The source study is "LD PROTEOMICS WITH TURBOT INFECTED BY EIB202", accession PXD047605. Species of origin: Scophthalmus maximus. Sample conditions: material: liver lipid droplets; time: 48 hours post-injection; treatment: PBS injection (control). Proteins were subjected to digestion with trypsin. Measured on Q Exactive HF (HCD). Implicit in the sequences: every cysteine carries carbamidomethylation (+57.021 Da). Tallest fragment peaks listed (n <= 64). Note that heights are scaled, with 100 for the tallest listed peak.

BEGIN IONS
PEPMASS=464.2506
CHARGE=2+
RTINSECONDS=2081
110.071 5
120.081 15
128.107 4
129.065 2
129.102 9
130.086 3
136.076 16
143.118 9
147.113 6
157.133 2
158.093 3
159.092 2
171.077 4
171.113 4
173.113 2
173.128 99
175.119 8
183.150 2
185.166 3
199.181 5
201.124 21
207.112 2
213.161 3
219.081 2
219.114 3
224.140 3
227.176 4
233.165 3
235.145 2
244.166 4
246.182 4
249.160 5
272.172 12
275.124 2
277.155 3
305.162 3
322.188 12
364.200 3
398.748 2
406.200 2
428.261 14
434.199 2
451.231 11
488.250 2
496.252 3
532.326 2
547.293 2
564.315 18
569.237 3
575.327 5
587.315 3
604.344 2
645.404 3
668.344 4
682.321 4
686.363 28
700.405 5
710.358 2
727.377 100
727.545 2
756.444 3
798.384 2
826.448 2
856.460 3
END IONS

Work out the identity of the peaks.
175.119 (y1), 322.188 (y2), 451.231 (y3), 564.315 (y4), 727.377 (y5), 826.448 (y6), 201.124 (b2), 158.093 (y1-NH3), 305.162 (y2-NH3), 434.199 (y3-NH3), 547.293 (y4-NH3), 710.358 (y5-NH3), 173.128 (a2), 249.160 (internal YL-CO), 277.155 (internal YL), 406.200 (internal YLE), 120.081 (F immonium), 136.076 (Y immonium)

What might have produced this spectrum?
TVYLEFR (confident, 99%)